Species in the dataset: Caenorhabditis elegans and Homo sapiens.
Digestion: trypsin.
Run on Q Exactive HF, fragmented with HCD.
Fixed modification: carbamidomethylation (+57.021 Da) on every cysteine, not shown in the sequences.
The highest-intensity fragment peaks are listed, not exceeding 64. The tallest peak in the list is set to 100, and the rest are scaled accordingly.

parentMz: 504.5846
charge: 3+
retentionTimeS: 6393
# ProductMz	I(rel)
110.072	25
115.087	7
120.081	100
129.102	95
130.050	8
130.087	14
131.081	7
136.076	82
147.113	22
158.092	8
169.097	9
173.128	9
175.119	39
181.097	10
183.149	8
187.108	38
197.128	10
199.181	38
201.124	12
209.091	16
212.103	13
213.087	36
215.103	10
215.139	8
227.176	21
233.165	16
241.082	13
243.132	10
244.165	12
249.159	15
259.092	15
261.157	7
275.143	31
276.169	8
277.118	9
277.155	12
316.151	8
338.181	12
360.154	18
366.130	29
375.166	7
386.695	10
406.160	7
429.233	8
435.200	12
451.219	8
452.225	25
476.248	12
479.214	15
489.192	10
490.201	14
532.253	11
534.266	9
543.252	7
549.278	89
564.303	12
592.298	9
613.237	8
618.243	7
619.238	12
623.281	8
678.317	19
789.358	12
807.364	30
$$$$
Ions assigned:
  175.119 y1 +R
  338.181 y2 +Y
  452.225 y3 +N
  549.278 y4 +P
  275.143 y4++
  678.317 y5 +E
  807.364 y6 +E
  227.176 b2 +LL
  429.233 b4 +SD
  592.298 b5 +Y
  158.092 y1-NH3
  435.200 y3-NH3
  532.253 y4-NH3
  789.358 y6-H2O
  199.181 a2
  564.303 a5
  316.151 int. LSD
  366.130 int. SDY
  375.166 int. PNY
  479.214 int. LSDY
  136.076 imm Y
Suggested sequence: LLSDYIEEPNYR
Confidence: near certain
Mods: none | Error: +1.1 ppm | Intensity explained: 42% | Order not fixed by the main ion series: S3-D4